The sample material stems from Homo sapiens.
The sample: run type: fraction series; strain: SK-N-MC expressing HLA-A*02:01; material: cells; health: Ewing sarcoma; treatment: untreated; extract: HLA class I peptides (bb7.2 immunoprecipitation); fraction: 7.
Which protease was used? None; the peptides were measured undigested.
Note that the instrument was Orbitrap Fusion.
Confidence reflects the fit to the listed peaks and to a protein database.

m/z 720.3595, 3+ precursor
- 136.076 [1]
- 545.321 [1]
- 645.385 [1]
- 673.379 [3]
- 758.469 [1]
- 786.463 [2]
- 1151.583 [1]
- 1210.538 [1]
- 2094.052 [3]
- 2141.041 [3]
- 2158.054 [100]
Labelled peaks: y11 = 1210.538, b4 = 545.321, b5 +Q = 673.379, b6 +I = 786.463, b9 +YSD = 1151.583, a5 = 645.385, a6 = 758.469, Y immonium = 136.076
Potential peptides: {"RLFQQIYSDGSDEVKRAM(ox)": "90%"}
Modified residues: oxidation on M18
Molecular formula: C92H147N27O31S
Calculated mass: 2158.0477 Da
Error: +4.1 ppm
Intensity explained: 11%
Bond coverage: 5 of 17
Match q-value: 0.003
Protein match: Protein SGT1 homolog (SUGT1, Q9Y2Z0)
Location: 311-328
Taxon: Homo sapiens
Residues the ladder does not order: R1-Q4, S8-D9, G10-M18